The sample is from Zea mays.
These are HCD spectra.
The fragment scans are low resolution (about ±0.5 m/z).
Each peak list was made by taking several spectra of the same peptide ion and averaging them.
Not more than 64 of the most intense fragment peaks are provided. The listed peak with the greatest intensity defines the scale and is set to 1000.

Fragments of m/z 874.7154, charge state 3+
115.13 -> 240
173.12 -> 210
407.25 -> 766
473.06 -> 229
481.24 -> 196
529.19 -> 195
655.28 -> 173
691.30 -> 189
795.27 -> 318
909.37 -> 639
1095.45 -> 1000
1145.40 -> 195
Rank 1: FM(ox)FEGDELC(cam)GPDIWNTTWYPK, 0.90
Mods: oxidation on M2 and carbamidomethylation on C9
Calculated mass: 2621.1243 Da
Share of listed intensity explained: 67%
Backbone bonds with an ion: 5 of 20
Order not shown by the fragments: F1-C9, G10-I13, T16-W18, Y19-K21
Annotation: 407.25: y3; 795.27: y6; 909.37: y7; 1095.45: y8; 1145.40: b9